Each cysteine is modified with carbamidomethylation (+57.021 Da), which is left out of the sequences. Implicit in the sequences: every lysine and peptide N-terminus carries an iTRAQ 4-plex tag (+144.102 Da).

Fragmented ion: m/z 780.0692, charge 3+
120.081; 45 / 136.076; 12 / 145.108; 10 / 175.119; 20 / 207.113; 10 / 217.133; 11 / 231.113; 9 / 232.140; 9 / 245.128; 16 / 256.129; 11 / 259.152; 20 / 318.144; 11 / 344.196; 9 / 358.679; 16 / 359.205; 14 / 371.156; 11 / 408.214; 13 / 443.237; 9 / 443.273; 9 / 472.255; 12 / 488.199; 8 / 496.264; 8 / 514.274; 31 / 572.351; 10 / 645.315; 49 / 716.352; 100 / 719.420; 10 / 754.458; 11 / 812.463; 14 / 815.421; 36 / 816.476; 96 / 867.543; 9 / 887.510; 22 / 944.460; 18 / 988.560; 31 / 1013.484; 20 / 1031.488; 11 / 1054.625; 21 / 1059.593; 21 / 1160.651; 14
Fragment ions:
716.352  b6
816.476  y7
645.315  b5
120.081  immonium F
815.421  b7
514.274  b4
988.560  y9
887.510  y8
1059.593  y10
175.119  y1
259.152  b1
1013.484  b9-H2O
944.460  b8
245.128  int(PF)
1160.651  y11
472.255  int(PFVQ)
256.129  int(PSA)
217.133  int(PF-CO)
1031.488  b9
572.351  y5
145.108  intact tag
719.420  y6
443.237  b3
344.196  int(PFV)
232.140  y2
496.264  b4-H2O
Rank 1: NPSAMAVESFTATAPFVQIGR (almost certain, 99%)
Modified residues: only the fixed ones | Mass error: -2.2 ppm | Share of listed intensity explained: 79% | Cleavages seen: 17 of 20 | Protein: Transmembrane protein 43 (Tmem43, Q9DBS1) | Residues: 169-189 | Order taken from the database: P2-S3, V17-I19

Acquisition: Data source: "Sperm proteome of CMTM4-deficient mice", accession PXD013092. organism=Mus musculus. Experimental condition: material: sperm; itraq mix: Cmtm4 knockout and wild type. The digest was prepared with trypsin. The spectra were recorded on Q Exactive.